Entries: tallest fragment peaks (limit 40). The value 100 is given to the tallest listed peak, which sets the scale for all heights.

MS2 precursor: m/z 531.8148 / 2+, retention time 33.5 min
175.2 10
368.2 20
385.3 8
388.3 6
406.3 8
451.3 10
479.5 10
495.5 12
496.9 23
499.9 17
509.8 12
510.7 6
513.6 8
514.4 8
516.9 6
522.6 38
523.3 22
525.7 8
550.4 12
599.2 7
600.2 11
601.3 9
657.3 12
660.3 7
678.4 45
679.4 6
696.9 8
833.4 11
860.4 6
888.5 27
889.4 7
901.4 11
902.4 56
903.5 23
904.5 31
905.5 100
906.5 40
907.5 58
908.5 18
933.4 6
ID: (tmtpro)-TGSQPLR
Match confidence: firm
Close rivals: none in contention
PTMs: a TMTpro tag on the N-terminus
Precursor error: -0.3 ppm
Share of listed intensity explained: 29%
Cleavages seen: 5 of 6
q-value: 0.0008
Protein: DNA-directed RNA polymerase III subunit RPC3 (POLR3C, Q9BUI4)
Location: 31-37
Observed mass: 1061.615 Da
Stretches of unproven order: P5-L6
Explained peaks: 175.2 y1, 385.3 y3, 600.2 y5, 657.3 y6, 406.3 b1, 550.4 b3, 678.4 b4, 888.5 b6, 368.2 y3-17, 660.3 b4-18, 860.4 a6, 522.6 parent-18^2, 679.4 b4 13C, 889.4 b6 13C

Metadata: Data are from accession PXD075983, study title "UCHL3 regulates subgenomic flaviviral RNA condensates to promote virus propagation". The sample originates from Homo sapiens. The study asks which host proteins associate with Zika virus subgenomic flaviviral RNA (sfRNA) during infection. HEK293 cells expressing a BoxB-tagged sfRNA or a control RNA motif together with the BASU biotin ligase were infected with Zika virus or mock-infected, and biotinylated proteins were captured on streptavidin and quantified by isobaric-labelled LC-MS/MS. Sample conditions: strain: HEK293; material: streptavidin pulldown of cell lysate; extract: biotinylated proteins (BASU proximity labelling, streptavidin enrichment); mixed conditions: ZIKV sfRNA-BoxB or control RNA motif, Zika virus or mock infection. Digested with trypsin. Setup: Q Exactive HF, CID. Fragment tolerance: 0.5 m/z.